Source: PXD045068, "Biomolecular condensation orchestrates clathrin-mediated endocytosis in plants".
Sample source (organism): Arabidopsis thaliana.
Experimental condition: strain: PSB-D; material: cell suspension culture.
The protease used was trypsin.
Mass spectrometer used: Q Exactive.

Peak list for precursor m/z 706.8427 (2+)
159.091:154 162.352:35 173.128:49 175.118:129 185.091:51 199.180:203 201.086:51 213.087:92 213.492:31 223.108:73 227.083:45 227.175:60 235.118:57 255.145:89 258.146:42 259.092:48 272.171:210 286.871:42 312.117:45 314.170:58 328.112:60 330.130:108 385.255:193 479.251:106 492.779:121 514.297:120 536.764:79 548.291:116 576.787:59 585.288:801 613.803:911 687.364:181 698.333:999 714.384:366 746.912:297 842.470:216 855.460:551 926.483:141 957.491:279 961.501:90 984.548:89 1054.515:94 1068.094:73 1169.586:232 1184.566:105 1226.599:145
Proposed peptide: WGPDDKEAEIPR - confident
PTMs: none | Formula: C62H93N17O21 | Share of listed intensity explained: 65% | Bonds covered: 9 of 11
Fragment annotation:
159.091 154 W immonium
162.352 35 unassigned
173.128 49 unassigned
175.118 129 y1
185.091 51 PD-CO internal
199.180 203 unassigned
201.086 51 EA internal
213.087 92 PD internal
213.492 31 unassigned
223.108 73 unassigned
227.083 45 unassigned
227.175 60 unassigned
235.118 57 unassigned
255.145 89 y2-NH3
258.146 42 KE internal
259.092 48 unassigned
272.171 210 y2
286.871 42 unassigned
312.117 45 EAE-H2O internal
314.170 58 AEI internal
328.112 60 PDD internal
330.130 108 EAE internal
385.255 193 y3
479.251 106 y8++
492.779 121 unassigned
514.297 120 y4
536.764 79 y9++
548.291 116 unassigned
576.787 59 unassigned
585.288 801 y10++
613.803 911 y11++
687.364 181 unassigned
698.333 999 parent-NH3++
714.384 366 unassigned
746.912 297 unassigned
842.470 216 y7
855.460 551 unassigned
926.483 141 unassigned
957.491 279 y8
961.501 90 unassigned
984.548 89 unassigned
1054.515 94 y9-H2O
1068.094 73 unassigned
1169.586 232 y10
1184.566 105 unassigned
1226.599 145 y11